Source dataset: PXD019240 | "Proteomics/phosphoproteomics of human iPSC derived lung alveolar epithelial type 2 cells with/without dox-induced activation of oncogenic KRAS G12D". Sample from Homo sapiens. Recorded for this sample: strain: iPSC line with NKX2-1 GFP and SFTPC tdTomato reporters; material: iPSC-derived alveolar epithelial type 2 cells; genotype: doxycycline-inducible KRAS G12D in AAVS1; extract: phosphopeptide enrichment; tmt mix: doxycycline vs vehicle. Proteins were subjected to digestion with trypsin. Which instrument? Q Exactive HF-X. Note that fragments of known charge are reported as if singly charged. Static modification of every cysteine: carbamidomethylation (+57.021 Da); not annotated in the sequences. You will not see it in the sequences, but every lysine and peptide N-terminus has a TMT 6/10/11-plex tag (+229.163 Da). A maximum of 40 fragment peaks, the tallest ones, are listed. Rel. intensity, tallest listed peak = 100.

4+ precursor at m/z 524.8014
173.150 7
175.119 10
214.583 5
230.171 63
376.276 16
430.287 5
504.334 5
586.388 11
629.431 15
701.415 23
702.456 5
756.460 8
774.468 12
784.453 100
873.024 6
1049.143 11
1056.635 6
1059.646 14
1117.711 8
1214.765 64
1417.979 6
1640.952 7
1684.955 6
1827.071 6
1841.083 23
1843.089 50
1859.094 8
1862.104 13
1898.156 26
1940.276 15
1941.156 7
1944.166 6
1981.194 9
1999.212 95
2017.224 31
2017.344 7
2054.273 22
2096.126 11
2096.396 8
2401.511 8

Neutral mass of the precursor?
The neutral mass is 2095.176 Da, from (m/z − 1.00728) × 4.

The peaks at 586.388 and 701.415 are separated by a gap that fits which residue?
Gap: 115.027 | Match: aspartate (D) | Residue mass: 115.027

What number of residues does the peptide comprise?
Length: 12 residues.

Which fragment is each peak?
- 376.276: y1 +K
- 504.334: y2 +Q
- 1117.711: y6
- 1214.765: y7 +P
- 430.287: b2 +SI
- 586.388: b3 +R
- 701.415: b4 +D
- 784.453: b5-98
- 230.171: cleaved tag

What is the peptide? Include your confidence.
SIRDT(ph)PAKNAQK
Certainty: 99%
Lower-ranked matches: none close

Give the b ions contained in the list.
b2, b3 and b4.

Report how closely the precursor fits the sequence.
theoretical_mz=524.8013; error=+0.3 ppm.

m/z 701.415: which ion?
Peak at m/z 701.415, assigned b4: the first 4 residues (SIRD), charge 1+.